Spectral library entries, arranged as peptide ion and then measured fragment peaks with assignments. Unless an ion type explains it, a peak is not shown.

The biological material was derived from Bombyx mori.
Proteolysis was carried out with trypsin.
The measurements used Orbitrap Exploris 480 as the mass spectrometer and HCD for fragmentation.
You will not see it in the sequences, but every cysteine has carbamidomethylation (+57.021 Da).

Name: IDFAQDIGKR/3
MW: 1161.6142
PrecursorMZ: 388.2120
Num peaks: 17
158.093 12 y1-NH3
175.119 100 y1
201.124 22 a2
229.120 10 b2
315.131 7 int. AQD
334.141 10 int. DFA
349.703 10 y6-H2O++
350.195 20 y6-NH3++
358.704 9 y6++
360.237 34 y3
394.227 18 y7++
473.321 40 y4
588.348 47 y5
699.383 17 y6-NH3
716.407 45 y6
770.419 7 y7-NH3
787.445 57 y7
Probability correct: 99%

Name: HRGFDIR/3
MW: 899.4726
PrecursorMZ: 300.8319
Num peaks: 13
110.072 85 imm H
112.087 16 imm R-NH3
120.081 35 imm F
147.588 22 b2++
158.093 15 y1-NH3
175.119 100 y1
176.099 9 b3++
288.204 79 y2
307.146 40 b5++
382.216 11 y6++
403.231 14 y3
476.226 18 int. RGFD
607.322 6 y5
Probability correct: 99%

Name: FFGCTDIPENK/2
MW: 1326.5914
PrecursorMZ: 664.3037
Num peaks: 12
147.113 11 y1
244.130 6 y2-NH3
261.156 29 y2
267.150 68 a2
295.145 15 b2
352.165 6 b3
469.241 6 y4-H2O
470.225 13 y4-NH3
487.253 100 y4
600.337 14 y5
816.415 13 y7
1033.463 28 y9
Probability correct: 99%

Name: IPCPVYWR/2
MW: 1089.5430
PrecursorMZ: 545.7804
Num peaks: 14
133.043 9 imm C(cam)
136.076 33 imm Y
159.092 17 imm W
175.119 32 y1
183.150 30 a2
211.145 20 b2
360.697 6 y5++
440.712 7 y6++
489.237 9 y7++
524.264 8 y3
623.335 7 y4
720.385 100 y5
880.418 29 y6
977.474 16 y7
Probability correct: 99%

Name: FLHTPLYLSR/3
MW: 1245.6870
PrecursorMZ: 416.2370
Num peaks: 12
136.076 73 imm Y
158.092 10 y1-NH3
175.119 54 y1
233.165 12 a2
245.125 9 y2-NH3
262.151 28 y2
352.196 6 int. LHT
358.205 8 y3-NH3
375.236 100 y3
398.216 9 b3
499.270 16 b4
538.300 48 y4
Probability correct: 99%

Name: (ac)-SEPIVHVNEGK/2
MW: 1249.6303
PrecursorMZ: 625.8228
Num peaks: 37
130.050 43 b1
130.086 18 y1-NH3
147.113 30 y1
183.150 74 int. PI-CO
186.124 8 y2-H2O
204.135 51 y2
209.140 8 int. VH-CO
211.145 51 int. PI
216.098 6 int. NE-CO
227.104 7 int. EP
237.136 21 int. VH
241.083 38 b2-H2O
244.094 11 int. NE
259.094 7 b2
310.214 12 int. PIV
315.167 8 y3-H2O
333.174 10 y3
336.203 7 int. VHV
342.178 15 y6++
356.146 35 b3
391.713 17 y7++
441.234 10 a4
448.254 7 y8++
469.230 14 b4
480.223 11 int. HVNE
496.781 97 y9++
552.298 22 y10-H2O++
660.381 9 int. PIVHVN
665.341 6 y6-H2O
683.349 100 y6
705.352 20 b6
782.417 91 y7
895.503 27 y8
974.549 7 y9-H2O
975.531 7 y9-NH3
992.556 78 y9
1047.510 7 b9
Probability correct: 99%